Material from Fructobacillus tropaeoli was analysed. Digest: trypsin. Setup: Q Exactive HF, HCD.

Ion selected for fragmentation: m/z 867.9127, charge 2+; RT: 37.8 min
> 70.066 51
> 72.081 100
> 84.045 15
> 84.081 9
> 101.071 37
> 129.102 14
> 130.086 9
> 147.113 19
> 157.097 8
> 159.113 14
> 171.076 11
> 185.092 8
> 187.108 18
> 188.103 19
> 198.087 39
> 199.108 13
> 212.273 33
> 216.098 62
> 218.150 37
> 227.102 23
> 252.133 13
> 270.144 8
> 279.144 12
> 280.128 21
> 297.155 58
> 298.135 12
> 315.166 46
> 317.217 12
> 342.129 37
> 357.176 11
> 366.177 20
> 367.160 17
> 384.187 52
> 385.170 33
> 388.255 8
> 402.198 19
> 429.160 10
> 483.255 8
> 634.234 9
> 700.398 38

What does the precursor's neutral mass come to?
1733.811 Da, calculated as (m/z − 1.00728) × 2.

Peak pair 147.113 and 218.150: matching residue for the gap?
For a gap of 71.037, the match is alanine (A), with residue mass 71.037.

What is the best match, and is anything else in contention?
  QSVSPEDYEPTNAVAK	confident

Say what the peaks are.
70.066 (imm(P)) | 72.081 (imm(V)) | 84.045 (imm(E-H2O)) | 84.081 (imm(K-NH3)) | 101.071 (a1) | 129.102 (y1-H2O) | 130.086 (y1-NH3) | 147.113 (y1) | 157.097 (int(SP-CO)) | 159.113 (int(SV-CO)) | 185.092 (int(SP)) | 187.108 (int(SV)) | 188.103 (a2) | 198.087 (b2-H2O) | 199.108 (int(PT)) | 216.098 (b2) | 218.150 (y2) | 227.102 (int(PE)) | 297.155 (b3-H2O) | 315.166 (b3) | 317.217 (y3) | 342.129 (int(PED)) | 384.187 (b4-H2O) | 385.170 (b4-NH3) | 388.255 (y4) | 402.198 (b4) | 429.160 (int(SPED)) | 483.255 (int(PTNAV)) | 634.234 (int(PEDYE)) | 700.398 (y7)

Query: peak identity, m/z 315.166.
m/z 315.166: b3, the first 3 residues (QSV), charge 1+.